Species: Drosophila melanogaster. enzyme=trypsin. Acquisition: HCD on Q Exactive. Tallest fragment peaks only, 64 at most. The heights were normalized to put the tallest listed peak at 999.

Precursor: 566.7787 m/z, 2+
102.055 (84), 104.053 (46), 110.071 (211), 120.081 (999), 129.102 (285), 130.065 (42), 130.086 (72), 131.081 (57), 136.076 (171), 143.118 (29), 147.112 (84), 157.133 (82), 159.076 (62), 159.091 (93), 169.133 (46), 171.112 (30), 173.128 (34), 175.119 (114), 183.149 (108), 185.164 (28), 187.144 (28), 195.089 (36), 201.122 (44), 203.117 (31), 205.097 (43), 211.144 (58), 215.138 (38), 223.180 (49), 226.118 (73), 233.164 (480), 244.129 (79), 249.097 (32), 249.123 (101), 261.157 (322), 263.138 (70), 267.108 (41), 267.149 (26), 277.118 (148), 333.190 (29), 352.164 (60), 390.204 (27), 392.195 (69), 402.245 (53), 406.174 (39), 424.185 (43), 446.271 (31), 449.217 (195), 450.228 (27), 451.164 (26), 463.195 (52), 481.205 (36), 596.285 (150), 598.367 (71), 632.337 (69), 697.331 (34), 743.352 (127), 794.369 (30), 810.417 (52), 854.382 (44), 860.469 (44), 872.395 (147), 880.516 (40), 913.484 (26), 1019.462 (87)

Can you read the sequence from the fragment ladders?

With m/z 566.7787 and charge 2+, the precursor has a neutral mass of 1131.543 Da.

Start at 19.018 (water plus a proton) and follow the y series from the C-terminus:
y1 147.112: +128.094 = K
y3 392.195: +245.083 = a gap consistent with M + N
y4 449.217: +57.022 = G
y5 596.285: +147.068 = F
y6 743.352: +147.067 = F
y8 1019.462: +276.110 = a gap consistent with E + F
From the last y ion up to MH+: 113.09 = L/I

Start at 1.007 (a proton) and follow the b series from the N-terminus:
b2 261.157: +260.150 = a gap consistent with F + L/I
b3 390.204: +129.047 = E
b ion 872.395: +482.191 = a stretch that the mass alone does not identify
The gap from the last b ion to the whole peptide (MH+, less water) is 242.14, which corresponds to a gap consistent with E + L/I, or K + N

Between the cleavages of b 261.157 and y 1019.462, by the precursor mass: 147.06 = F
Between the cleavages of b 872.395 and y 392.195, by the precursor mass: 131.03 = M
Between the cleavages of b 872.395 and y 147.112, by the precursor mass: 114.05 = N

The matching peptide is IFEFFGMNK; 1131.542 Da is its calculated mass. The mass differences alone cannot distinguish L from I.

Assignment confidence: almost certain
Ions assigned: 102.055 (E immonium), 104.053 (M immonium), 120.081 (F immonium), 129.102 (y1-H2O), 130.086 (y1-NH3), 147.112 (y1), 205.097 (internal FG), 233.164 (a2), 244.129 (y2-NH3), 249.123 (internal FE-CO), 261.157 (b2), 277.118 (internal FE), 352.164 (internal FFG), 390.204 (b3), 392.195 (y3), 406.174 (internal FEF-H2O), 424.185 (internal FEF), 449.217 (y4), 481.205 (internal EFFG), 596.285 (y5), 743.352 (y6), 854.382 (b7-H2O), 872.395 (b7), 1019.462 (y8)